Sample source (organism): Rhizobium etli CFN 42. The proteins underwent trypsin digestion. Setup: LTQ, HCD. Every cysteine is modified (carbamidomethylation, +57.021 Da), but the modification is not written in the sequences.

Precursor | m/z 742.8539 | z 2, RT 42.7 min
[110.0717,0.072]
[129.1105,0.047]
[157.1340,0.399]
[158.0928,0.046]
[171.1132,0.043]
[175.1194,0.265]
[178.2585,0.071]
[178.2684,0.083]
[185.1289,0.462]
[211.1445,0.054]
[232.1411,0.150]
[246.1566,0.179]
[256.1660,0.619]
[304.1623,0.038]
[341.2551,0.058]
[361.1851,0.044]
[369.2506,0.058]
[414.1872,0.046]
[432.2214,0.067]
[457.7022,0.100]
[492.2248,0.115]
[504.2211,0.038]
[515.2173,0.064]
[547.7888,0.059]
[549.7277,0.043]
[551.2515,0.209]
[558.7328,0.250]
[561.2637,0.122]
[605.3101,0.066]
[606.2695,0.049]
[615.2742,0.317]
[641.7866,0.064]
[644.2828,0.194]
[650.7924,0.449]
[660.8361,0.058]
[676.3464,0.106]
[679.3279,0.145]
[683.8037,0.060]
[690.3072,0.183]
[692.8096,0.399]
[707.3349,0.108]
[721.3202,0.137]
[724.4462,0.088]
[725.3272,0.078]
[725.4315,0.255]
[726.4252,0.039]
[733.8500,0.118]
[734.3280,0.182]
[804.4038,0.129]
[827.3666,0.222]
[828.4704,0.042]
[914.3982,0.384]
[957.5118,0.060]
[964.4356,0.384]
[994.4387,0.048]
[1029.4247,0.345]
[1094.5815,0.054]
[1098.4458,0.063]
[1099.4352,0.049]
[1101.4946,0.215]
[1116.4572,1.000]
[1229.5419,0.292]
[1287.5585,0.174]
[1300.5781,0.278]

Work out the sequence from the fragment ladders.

Precursor m/z 742.8539, charge 2+, neutral mass 1483.693 Da.

y series (read from the C-terminus; start 19.018, water plus a proton):
y1 175.1194: +156.1016 = R
y2 304.1623: +129.0429 = E
y3 432.2214: +128.0591 = Q
y4 561.2637: +129.0423 = E
y5 690.3072: +129.0435 = E
y6 827.3666: +137.0594 = H
y7 914.3982: +87.0316 = S
y8 1029.4247: +115.0265 = D
y9 1116.4572: +87.0325 = S
y10 1229.5419: +113.0847 = L/I
y11 1300.5781: +71.0362 = A
Between the last y ion and the whole peptide (MH+): 184.12 = a gap that could be A + L/I

In the b series, reading runs from the N-terminus and begins at a proton (1.007):
b2 185.1289: +184.1216 = a gap that could be A + L/I
b3 256.1660: +71.0371 = A
b4 369.2506: +113.0846 = L/I

What the steps support is {184.1216}ALSDSHEEQER; they leave the rest open. Any L could be I.

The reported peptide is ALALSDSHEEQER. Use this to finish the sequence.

Gap 184.1216 -> AL (184.121)
The peptide's calculated mass is 1483.690 Da.

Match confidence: 99%
Annotated peaks: y1 175.1194 | y2 304.1623 | y3 432.2214 | y4 561.2637 | y5 690.3072 | y6 827.3666 | y6^2+ 414.1872 | y7 914.3982 | y7^2+ 457.7022 | y8 1029.4247 | y8^2+ 515.2173 | y9 1116.4572 | y9^2+ 558.7328 | y10 1229.5419 | y10^2+ 615.2742 | y11 1300.5781 | y11^2+ 650.7924 | y12^2+ 707.3349 | b2 185.1289 | b3 256.1660 | b4 369.2506 | y1-17 158.0928 | y9-18 1098.4458 | y9-17 1099.4352 | y9-18^2+ 549.7277 | y10-18^2+ 606.2695 | y11-18^2+ 641.7866 | a2 157.1340 | a4 341.2551 | parent-18^2+ 733.8500 | H immonium 110.0717
Probable second peptide in the scan: TPGEHCQAIMEGR (2+, m/z 743.33): y2 232.1411 | y3 361.1851 | y4 492.2248 | y5 605.3101 | y6 676.3464 | y7 804.4038 | y8 964.4356 | b9 994.4387 | y9 1101.4946 | y11 1287.5585